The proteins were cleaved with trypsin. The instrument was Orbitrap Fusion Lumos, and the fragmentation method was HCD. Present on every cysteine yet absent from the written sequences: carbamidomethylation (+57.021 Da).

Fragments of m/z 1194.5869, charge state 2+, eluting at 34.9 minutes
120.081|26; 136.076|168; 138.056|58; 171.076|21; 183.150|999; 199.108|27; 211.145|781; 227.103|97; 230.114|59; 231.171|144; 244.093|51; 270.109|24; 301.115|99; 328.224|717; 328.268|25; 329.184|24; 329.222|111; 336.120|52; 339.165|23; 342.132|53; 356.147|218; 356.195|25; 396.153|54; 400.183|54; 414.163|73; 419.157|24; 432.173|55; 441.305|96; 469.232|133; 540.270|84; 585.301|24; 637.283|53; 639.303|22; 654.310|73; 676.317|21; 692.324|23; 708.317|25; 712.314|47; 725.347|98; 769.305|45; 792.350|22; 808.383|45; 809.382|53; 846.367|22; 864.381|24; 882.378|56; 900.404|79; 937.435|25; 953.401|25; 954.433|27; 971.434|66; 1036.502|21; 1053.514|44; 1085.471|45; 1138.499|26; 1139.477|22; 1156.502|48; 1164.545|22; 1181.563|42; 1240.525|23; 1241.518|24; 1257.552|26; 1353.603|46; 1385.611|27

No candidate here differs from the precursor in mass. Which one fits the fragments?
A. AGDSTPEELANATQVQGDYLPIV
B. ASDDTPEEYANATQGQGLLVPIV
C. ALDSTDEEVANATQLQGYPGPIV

A, peptide AGDSTPEELANATQVQGDYLPIV. Ion types: b and y; matched: 11 for A, 2 for B and 2 for C.

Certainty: 99%
What each peak is:
  328.224 y3
  356.147 internal PEE
  136.076 immonium Y
  231.171 y2
  469.232 internal PEEL
  301.115 internal QGD
  441.305 y4
  540.270 internal PEELA
  900.404 b9
  654.310 internal PEELAN
  414.163 b5-H2O
  971.434 b10
  882.378 b9-H2O
  432.173 b5
  400.183 internal VQGD
  336.120 internal GDY
  244.093 b3
  1156.502 b12
  1085.471 b11
  769.305 b8-H2O
  1385.611 b14
  1257.552 b13
  1138.499 b12-H2O
  356.195 internal QVQ
  329.184 internal TQV
  1241.518 b13-NH3 isotope
  1240.525 b13-NH3
  1139.477 b12-NH3